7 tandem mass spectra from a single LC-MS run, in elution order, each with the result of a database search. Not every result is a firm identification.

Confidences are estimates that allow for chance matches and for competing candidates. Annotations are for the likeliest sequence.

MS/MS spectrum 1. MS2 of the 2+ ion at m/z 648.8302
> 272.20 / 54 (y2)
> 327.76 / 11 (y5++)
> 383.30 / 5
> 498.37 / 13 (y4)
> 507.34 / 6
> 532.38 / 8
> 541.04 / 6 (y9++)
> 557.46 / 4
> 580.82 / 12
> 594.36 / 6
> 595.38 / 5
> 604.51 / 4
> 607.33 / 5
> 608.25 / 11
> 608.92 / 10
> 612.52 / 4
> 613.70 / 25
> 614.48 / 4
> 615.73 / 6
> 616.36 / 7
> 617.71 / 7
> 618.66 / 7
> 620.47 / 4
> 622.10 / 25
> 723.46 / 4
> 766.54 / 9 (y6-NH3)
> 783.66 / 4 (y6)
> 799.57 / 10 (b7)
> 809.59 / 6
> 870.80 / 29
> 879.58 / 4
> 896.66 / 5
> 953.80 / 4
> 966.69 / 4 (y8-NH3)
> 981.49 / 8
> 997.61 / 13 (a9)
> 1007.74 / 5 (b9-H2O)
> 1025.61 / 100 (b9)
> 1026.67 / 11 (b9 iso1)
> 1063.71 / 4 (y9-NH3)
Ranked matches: {"[+27.9949]-STPSLERPEPR": "75%", "S[+27.9949]TPSLERPEPR": "5%", "anything else": "20%"}

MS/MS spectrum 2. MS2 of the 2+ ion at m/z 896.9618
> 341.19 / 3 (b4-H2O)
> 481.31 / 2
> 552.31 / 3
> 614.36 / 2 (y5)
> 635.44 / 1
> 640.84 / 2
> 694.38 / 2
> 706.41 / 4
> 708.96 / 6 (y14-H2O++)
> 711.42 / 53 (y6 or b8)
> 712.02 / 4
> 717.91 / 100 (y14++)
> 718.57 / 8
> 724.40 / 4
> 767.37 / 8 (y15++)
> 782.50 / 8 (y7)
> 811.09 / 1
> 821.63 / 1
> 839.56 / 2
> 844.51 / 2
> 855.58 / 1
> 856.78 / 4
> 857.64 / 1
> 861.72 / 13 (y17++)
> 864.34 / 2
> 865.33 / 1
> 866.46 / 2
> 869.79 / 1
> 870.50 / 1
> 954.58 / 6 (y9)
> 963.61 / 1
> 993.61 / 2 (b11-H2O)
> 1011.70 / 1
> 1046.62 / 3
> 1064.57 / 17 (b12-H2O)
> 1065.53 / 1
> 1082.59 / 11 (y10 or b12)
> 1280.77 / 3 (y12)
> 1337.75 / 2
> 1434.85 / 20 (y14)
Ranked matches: {"ATSVPGPTQATAPPE[+57.0215]VGR": "70%", "anything else": "30%"}

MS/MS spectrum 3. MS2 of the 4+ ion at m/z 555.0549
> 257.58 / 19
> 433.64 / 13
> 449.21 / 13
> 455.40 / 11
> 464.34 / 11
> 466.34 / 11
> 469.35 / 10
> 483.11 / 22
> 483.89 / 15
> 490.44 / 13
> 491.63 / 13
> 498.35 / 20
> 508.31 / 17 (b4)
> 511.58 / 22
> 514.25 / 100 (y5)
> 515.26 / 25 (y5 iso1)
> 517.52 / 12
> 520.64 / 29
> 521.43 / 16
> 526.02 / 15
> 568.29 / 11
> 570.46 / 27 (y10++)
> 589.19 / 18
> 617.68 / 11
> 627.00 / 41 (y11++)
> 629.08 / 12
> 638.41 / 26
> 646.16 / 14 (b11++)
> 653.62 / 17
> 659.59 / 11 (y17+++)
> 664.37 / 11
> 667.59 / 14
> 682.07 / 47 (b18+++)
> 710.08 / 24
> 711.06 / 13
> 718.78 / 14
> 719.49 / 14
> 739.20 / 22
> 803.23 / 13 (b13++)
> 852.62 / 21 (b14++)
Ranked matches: {"LKEHDQDVLVLEK[+57.0215]VPAGNR": "50%", "LKEHDQDVLVLE[+57.0215]KVPAGNR": "25%", "anything else": "25%"}

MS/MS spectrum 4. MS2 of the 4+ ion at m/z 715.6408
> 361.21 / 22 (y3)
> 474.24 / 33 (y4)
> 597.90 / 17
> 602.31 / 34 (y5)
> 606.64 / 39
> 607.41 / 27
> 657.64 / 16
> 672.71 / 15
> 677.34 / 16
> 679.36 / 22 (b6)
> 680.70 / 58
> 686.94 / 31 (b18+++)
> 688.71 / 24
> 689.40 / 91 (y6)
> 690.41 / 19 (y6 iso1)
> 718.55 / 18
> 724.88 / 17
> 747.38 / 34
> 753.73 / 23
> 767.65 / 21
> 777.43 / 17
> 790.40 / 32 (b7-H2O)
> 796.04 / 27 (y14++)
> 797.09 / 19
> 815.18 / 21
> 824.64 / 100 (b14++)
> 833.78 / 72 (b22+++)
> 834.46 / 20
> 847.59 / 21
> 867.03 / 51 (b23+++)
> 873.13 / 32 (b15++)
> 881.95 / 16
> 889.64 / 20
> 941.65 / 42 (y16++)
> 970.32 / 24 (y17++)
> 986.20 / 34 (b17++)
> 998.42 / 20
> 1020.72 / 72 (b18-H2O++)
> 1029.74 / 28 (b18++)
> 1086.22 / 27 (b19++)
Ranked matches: {"KKPDPLEIGYQAH[+57.0215]LPPESLSQLVSR": "40%", "KK[+57.0215]PDPLEIGYQAHLPPESLSQLVSR": "10%", "K[+57.0215]KPDPLEIGYQAHLPPESLSQLVSR": "5%", "KKPDPLE[+57.0215]IGYQAHLPPESLSQLVSR": "5%", "anything else": "40%"}

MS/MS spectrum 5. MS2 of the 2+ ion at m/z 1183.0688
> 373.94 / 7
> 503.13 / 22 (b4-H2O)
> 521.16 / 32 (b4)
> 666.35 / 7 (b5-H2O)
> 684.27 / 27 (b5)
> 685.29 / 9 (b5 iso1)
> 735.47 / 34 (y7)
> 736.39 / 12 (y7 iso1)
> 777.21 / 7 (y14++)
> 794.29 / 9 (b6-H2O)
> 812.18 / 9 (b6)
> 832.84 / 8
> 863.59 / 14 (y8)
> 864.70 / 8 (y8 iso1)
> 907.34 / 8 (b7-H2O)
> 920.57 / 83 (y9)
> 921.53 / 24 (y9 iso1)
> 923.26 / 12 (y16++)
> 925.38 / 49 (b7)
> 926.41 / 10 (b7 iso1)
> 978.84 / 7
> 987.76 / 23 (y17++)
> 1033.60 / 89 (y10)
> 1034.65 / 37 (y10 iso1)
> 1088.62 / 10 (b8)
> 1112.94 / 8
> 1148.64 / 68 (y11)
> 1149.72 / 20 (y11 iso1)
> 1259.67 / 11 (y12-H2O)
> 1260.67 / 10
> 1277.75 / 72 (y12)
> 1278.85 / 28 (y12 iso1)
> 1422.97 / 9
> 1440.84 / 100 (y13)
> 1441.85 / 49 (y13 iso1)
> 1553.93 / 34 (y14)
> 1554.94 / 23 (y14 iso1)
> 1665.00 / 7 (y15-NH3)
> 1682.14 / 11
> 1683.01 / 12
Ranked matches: {"[+27.9949]-FTDEYQLYEDIGKGAFSVVR": "75%", "FT[+27.9949]DEYQLYEDIGKGAFSVVR": "5%", "anything else": "20%"}

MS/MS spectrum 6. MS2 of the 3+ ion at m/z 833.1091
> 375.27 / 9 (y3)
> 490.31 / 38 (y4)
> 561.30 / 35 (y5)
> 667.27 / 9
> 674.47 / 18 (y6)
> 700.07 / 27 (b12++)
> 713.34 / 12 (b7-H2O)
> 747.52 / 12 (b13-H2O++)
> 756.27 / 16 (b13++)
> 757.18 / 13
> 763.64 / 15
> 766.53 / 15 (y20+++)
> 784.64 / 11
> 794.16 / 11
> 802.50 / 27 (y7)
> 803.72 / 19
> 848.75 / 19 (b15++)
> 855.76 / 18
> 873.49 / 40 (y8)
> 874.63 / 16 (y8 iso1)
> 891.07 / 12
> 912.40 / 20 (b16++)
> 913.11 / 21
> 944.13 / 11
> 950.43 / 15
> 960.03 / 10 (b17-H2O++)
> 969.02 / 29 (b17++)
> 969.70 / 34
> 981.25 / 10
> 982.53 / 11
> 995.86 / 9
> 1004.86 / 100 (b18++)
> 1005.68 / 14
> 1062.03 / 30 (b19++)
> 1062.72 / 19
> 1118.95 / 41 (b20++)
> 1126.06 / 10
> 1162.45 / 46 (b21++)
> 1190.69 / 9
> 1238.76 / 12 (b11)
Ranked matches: {"SLEQVSSH[+57.0215]TLVC[+57.0215]LLAQLADLSR": "35%", "SLE[+57.0215]QVSSHTLVC[+57.0215]LLAQLADLSR": "20%", "[+57.0215]-SLEQVSSHTLVC[+57.0215]LLAQLADLSR": "15%", "anything else": "30%"}

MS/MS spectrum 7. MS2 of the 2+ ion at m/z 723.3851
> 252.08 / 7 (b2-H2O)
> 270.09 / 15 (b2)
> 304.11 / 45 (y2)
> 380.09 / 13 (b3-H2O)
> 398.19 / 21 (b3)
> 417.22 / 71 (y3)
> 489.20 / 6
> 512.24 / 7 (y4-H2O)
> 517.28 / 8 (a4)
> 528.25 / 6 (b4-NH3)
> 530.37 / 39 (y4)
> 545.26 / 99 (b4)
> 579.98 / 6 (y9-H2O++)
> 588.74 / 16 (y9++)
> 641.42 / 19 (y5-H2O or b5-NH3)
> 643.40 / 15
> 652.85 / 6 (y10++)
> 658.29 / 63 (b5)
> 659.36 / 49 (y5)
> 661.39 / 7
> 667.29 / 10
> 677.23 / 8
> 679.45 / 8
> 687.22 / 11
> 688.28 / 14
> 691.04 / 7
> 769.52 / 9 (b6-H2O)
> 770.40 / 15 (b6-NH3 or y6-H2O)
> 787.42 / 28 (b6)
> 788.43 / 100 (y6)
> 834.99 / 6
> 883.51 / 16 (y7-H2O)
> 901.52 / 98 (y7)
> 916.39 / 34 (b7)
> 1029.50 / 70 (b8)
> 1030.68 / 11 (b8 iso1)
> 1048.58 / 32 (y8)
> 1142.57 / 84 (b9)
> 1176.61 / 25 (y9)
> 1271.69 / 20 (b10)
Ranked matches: {"[+27.9949]-LQQFIEELLER": "90%"}

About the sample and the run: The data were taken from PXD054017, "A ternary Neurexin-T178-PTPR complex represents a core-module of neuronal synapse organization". Species in the dataset: Mus musculus and Rattus norvegicus. Brain or neuron membrane fractions solubilized in CL-91, affinity-purified, run briefly on SDS-PAGE, lanes cut in two sections, in-gel trypsin digest; nanoLC C18, acetic acid/acetonitrile gradient, Orbitrap Elite (CID top10) or Q Exactive HF-X (HCD top25), positive mode. Cleaved with trypsin. Fragment masses are of low resolution, good to about 0.5 m/z.